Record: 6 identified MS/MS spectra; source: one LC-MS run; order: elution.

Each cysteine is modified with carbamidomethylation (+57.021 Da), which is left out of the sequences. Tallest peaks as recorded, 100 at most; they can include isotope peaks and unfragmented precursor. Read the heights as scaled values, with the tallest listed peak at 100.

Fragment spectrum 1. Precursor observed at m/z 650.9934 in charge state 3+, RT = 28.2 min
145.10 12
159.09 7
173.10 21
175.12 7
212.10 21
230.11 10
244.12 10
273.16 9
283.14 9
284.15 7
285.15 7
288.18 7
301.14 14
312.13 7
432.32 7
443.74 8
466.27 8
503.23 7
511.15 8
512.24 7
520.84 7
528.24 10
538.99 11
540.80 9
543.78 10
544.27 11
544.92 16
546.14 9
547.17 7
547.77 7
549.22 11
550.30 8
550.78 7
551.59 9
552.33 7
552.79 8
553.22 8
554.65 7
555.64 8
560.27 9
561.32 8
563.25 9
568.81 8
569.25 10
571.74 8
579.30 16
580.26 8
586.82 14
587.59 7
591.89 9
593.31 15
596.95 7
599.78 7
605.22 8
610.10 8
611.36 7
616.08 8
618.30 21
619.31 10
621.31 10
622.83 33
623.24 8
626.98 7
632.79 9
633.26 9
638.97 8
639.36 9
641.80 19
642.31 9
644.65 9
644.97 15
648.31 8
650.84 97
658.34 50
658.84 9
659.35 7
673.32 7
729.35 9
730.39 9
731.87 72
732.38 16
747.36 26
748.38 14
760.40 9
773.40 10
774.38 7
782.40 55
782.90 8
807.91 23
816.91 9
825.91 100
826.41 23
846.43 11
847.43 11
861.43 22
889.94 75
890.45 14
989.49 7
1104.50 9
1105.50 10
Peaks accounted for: 175.12 y1+, 443.74 y9++, 658.34 y14++, 731.87 y15++, 782.40 y16++, 825.91 y17++, 861.43 y18++, 889.94 y19++, 230.11 b3+, 773.40 y16-H2O++, 816.91 y17-H2O++, 212.10 b3-H2O+, 145.10 a2+, 658.84 y14++ isotope, 732.38 y15++ isotope, 782.90 y16++ isotope, 826.41 y17++ isotope, 890.45 y19++ isotope
Interpretation: ATGASTFASAAEARPSGGSVR
Est. probability: 99%

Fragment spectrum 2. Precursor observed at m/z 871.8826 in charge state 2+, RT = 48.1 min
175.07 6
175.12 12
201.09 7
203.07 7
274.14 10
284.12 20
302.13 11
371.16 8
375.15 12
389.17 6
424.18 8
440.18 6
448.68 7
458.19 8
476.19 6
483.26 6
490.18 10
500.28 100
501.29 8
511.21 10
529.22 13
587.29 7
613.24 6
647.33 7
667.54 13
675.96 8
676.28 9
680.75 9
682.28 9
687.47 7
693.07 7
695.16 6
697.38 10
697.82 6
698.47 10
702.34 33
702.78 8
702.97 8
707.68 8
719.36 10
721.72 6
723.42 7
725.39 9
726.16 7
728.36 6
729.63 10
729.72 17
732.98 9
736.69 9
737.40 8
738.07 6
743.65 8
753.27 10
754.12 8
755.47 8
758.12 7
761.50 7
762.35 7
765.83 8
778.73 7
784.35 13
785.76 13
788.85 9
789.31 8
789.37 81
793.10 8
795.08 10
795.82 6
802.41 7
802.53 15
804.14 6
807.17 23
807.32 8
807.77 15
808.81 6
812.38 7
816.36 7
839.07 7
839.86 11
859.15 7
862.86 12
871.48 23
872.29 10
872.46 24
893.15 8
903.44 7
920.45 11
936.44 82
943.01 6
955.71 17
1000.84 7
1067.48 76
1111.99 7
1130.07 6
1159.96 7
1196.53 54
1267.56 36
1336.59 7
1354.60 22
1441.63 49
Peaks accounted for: 175.12 y1+, 500.28 y4+, 702.34 y6+, 789.37 y7+, 936.44 y8+, 1067.48 y9+, 1196.53 y10+, 1267.56 y11+, 1354.60 y12+, 1441.63 y13+, 203.07 b2+, 302.13 b3+, 389.17 b4+, 676.28 b7+, 807.32 b8+, 483.26 y4-NH3+, 1336.59 y12-H2O+, 284.12 b3-H2O+, 371.16 b4-H2O+, 458.19 b5-H2O+, 529.22 b6-H2O+, 789.31 b8-H2O+, 175.07 a2+, 274.14 a3+, 201.09 int(AE), 375.15 int(SSAE), 501.29 y4+ isotope
Interpretation: DSVSSAEMFSSDPVER
Est. probability: 99%

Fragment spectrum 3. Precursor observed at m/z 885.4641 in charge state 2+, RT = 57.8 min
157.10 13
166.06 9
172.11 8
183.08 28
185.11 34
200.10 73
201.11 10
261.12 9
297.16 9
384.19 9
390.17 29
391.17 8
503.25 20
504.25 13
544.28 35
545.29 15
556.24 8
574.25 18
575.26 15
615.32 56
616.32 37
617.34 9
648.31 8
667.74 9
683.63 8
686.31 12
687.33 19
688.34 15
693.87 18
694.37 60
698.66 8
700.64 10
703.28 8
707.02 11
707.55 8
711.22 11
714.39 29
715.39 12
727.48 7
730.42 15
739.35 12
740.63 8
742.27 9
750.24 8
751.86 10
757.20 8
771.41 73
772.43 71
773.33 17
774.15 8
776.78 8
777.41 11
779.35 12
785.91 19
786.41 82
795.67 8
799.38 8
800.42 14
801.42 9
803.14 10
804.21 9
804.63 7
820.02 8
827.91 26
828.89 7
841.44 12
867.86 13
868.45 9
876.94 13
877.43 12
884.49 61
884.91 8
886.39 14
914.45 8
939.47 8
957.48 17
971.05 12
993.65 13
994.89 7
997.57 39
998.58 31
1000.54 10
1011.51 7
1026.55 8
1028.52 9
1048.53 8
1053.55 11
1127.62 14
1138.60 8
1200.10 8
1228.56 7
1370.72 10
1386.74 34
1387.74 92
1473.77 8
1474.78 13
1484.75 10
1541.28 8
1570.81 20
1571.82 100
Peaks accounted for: 544.28 y5+, 615.32 y6+, 714.39 y7+, 771.41 y8+, 1386.74 y13+, 693.87 y13++, 1473.77 y14+, 1570.81 y15+, 785.91 y15++, 200.10 b2+, 297.16 b3+, 384.19 b4+, 841.44 y16-NH3++, 390.17 int(PYE), 503.25 int(PYEI), 574.25 int(PSPYE), 687.33 int(PSPYEI), 201.11 b2+ isotope, 391.17 int(PYE) isotope, 504.25 int(PYEI) isotope, 545.29 y5+ isotope, 616.32 y6+ isotope, 688.34 int(PSPYEI) isotope, 1474.78 y14+ isotope
Interpretation: AQPSPYEILGVAPNASR
Est. probability: 99%

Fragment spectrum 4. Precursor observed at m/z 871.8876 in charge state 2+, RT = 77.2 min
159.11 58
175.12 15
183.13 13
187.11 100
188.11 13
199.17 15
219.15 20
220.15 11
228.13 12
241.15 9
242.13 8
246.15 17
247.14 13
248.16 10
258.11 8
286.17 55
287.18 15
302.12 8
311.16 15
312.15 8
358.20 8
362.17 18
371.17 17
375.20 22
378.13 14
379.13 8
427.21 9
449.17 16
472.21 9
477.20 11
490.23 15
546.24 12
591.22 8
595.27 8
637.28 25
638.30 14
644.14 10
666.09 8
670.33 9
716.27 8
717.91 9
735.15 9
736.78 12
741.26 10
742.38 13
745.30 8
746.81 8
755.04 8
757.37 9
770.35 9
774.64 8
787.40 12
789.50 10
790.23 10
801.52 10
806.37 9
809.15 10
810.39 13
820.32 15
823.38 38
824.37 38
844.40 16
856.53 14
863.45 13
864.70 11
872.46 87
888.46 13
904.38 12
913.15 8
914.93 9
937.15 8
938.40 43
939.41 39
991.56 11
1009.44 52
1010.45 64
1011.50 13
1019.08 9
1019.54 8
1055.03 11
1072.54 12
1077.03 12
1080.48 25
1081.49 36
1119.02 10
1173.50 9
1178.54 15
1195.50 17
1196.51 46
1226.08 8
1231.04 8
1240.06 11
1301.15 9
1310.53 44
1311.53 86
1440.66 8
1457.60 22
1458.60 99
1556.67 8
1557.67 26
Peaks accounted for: 175.12 y1+, 375.20 y3+, 490.23 y4+, 823.38 y6+, 938.40 y7+, 1009.44 y8+, 1080.48 y9+, 1195.50 y10+, 1310.53 y11+, 1457.60 y12+, 1556.67 y13+, 187.11 b2+, 286.17 b3+, 159.11 a2+, 362.17 int(VFD), 378.13 int(FDD), 449.17 int(FDDA), 477.20 int(VFDD), 188.11 b2+ isotope, 287.18 b3+ isotope, 939.41 y7+ isotope, 1010.45 y8+ isotope
Interpretation: SVVFDDAADWFDEAR
Est. probability: 99%

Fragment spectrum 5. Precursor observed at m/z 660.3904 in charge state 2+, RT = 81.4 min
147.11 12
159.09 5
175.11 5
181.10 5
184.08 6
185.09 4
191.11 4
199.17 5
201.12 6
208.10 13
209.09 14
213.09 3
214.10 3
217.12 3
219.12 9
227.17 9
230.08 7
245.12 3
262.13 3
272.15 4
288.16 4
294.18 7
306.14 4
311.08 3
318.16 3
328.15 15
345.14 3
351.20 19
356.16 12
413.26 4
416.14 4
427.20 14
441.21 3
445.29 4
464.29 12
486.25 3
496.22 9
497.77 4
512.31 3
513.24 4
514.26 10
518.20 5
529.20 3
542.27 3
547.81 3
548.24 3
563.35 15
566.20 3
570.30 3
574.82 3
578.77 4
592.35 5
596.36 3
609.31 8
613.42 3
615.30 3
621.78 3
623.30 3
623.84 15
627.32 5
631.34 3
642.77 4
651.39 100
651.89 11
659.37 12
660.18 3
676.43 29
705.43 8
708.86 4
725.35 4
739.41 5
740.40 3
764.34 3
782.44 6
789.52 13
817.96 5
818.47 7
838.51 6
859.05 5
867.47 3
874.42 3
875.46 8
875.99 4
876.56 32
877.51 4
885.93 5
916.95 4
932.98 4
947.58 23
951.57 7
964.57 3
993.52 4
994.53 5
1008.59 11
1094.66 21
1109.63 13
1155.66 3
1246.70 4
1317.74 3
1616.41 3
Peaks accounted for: 147.11 y1+, 294.18 y2+, 351.20 y3+, 464.29 y4+, 563.35 y5+, 676.43 y6+, 789.52 y7+, 876.56 y8+, 947.58 y9+, 1094.66 y10+, 596.36 y11++, 208.10 b2-H2O+, 209.09 b2-NH3+, 356.16 b3-NH3+, 427.20 b4-NH3+, 513.24 b5-H2O+, 627.32 b6-NH3+, 739.41 b7-H2O+, 740.40 b7-NH3+, 951.57 b9-H2O+, 1008.59 b10-H2O+, 1155.66 b11-H2O+, 651.39 parent-H2O++, 201.12 int(SL), 651.89 parent-H2O++ isotope
Interpretation: QPFASLIVLGFK
Est. probability: 99%
Another precursor seems to contribute: NDDAFVAHGAYLLFNAIK (3+), giving 230.08 b2+, 416.14 b4+, 592.35 y5+, 705.43 y6+, 1109.63 y10+, 1246.70 y11+, 1317.74 y12+

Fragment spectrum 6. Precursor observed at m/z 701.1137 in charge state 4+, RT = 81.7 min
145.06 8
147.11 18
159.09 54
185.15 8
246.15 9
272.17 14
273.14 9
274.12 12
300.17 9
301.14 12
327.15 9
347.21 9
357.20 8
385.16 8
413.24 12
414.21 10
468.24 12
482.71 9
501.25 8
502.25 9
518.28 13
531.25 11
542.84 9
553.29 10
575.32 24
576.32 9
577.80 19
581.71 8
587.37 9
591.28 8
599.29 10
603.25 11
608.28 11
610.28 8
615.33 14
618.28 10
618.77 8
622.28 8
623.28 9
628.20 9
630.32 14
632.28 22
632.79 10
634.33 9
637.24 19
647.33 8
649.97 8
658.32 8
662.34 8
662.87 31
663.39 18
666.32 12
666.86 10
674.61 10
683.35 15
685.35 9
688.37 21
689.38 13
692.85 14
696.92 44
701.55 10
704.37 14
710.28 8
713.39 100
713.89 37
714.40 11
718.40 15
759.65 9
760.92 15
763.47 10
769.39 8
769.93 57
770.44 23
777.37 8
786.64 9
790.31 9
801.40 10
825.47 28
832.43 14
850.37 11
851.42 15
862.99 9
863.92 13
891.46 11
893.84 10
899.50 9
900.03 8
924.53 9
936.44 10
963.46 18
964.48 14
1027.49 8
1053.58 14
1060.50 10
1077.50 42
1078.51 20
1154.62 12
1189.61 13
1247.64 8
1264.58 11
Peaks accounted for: 147.11 y1+, 575.32 y5+, 825.47 y7+, 413.24 y7++, 924.53 y8+, 1053.58 y9+, 1154.62 y10+, 662.87 y12++, 713.39 y13++, 769.93 y14++, 145.06 b2+, 850.37 b7+, 963.46 b8+, 1077.50 b9+, 518.28 y9-H2O++, 760.92 y14-H2O++, 414.21 int(REQ), 159.09 immonium W, 576.32 y5+ isotope, 713.89 y13++ isotope, 714.40 y13++ 2nd isotope, 770.44 y14++ isotope, 1078.51 b9+ isotope
Interpretation: SGEYREQLNWLTGLTEVHLPMTVK
Est. probability: 99%

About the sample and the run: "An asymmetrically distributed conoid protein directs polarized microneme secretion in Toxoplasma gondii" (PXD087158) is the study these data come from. The material is from Toxoplasma gondii ME49. Proteins were digested with trypsin.